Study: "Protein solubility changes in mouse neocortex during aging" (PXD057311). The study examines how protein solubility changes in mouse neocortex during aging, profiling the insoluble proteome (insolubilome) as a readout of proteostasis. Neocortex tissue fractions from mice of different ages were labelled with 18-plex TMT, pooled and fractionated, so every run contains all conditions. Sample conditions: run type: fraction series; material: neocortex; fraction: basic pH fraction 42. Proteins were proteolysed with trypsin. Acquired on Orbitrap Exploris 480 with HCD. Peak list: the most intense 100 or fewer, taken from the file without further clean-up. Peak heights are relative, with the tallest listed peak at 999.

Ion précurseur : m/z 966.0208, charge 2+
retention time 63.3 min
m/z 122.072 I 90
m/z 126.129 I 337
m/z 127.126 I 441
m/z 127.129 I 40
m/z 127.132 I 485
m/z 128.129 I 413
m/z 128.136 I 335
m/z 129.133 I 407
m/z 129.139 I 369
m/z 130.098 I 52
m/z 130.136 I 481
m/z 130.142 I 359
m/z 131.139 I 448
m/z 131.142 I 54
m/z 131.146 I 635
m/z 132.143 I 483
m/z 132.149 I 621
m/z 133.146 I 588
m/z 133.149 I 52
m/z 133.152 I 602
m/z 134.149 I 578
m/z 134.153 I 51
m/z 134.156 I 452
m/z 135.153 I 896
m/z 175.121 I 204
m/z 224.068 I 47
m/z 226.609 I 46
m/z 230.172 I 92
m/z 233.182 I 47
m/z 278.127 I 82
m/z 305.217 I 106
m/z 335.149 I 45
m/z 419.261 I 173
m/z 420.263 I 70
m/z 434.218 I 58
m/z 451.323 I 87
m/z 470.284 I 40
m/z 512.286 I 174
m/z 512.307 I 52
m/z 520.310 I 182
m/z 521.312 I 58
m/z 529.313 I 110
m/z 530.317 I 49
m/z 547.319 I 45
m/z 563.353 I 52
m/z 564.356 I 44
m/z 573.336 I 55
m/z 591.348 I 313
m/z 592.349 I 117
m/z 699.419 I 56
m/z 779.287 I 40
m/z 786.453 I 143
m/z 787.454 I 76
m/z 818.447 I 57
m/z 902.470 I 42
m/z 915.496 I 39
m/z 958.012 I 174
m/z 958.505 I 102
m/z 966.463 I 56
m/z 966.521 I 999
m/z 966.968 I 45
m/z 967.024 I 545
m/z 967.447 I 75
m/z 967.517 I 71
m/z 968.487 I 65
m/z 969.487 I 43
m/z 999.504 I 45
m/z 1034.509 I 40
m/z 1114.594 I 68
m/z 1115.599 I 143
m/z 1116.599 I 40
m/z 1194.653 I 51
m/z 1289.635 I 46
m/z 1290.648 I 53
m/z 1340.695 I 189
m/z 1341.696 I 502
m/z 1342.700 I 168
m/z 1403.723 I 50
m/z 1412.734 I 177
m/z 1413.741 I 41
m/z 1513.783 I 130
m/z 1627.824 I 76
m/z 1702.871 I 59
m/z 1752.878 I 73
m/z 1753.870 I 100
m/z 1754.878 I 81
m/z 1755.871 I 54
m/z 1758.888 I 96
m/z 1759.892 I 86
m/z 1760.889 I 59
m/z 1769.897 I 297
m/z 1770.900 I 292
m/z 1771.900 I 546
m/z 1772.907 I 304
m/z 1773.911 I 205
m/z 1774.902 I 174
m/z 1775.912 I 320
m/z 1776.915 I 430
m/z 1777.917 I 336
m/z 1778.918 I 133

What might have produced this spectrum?
1. (+304.21)-NTAPEAQESGLPSGLR	confident, 99%

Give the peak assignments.
* 175.121 = y1
* 529.313 = y5
* 699.419 = y7
* 786.453 = y8
* 915.496 = y9
* 1114.594 = y11
* 1340.695 = y13
* 419.261 = b1
* 520.310 = b2
* 591.348 = b3
* 1289.635 = b10
* 512.286 = y5-NH3
* 573.336 = b3-H2O
* 563.353 = a3
* 305.217 = whole tag
* 126.129 = tag reporter
* 127.126 = tag reporter
* 127.129 = tag reporter
* 127.132 = tag reporter
* 128.129 = tag reporter
* 128.136 = tag reporter
* 129.133 = tag reporter
* 129.139 = tag reporter
* 130.136 = tag reporter
* 130.142 = tag reporter
* 131.139 = tag reporter
* 131.142 = tag reporter
* 131.146 = tag reporter
* 132.143 = tag reporter
* 132.149 = tag reporter
* 133.146 = tag reporter
* 133.149 = tag reporter
* 133.152 = tag reporter
* 134.149 = tag reporter
* 134.153 = tag reporter
* 134.156 = tag reporter
* 135.153 = tag reporter
* 420.263 = b1 13C
* 521.312 = b2 13C
* 530.317 = y5 13C
* 592.349 = b3 13C
* 787.454 = y8 13C
* 1290.648 = b10 13C

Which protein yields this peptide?
Ankyrin repeat domain 34A (Ankrd34a, B2RW11), residues 314 to 329.